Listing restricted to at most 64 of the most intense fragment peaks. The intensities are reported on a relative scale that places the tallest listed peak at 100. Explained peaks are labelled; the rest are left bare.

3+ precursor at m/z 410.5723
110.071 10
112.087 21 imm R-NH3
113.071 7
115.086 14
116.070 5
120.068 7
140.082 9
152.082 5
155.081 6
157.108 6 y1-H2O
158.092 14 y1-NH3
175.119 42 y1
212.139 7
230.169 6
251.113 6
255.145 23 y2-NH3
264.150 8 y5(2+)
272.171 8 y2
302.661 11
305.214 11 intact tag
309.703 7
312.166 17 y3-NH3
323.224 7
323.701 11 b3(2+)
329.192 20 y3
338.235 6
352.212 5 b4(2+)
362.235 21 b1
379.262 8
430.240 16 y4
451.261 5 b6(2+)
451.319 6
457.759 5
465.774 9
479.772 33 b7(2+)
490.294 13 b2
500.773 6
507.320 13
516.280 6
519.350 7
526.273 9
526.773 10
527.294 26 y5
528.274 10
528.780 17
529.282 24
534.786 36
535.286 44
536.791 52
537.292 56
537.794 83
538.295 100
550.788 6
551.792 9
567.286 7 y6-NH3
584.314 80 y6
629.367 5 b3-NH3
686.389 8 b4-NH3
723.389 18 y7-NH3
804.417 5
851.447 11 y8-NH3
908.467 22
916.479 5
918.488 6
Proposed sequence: (tmtpro)-GQRGPTGPR
Match confidence: almost certain, 99%
PTMs: a TMTpro tag on the N-terminus; Theoretical neutral mass: 1228.6961 Da; Mass error: -0.8 ppm; Explained intensity: 39%; Order not shown by the fragments: none

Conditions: In terms of species, the sample is from Homo sapiens. The digest was prepared with trypsin. The measurements used Orbitrap Exploris 480 as the mass spectrometer and HCD for fragmentation.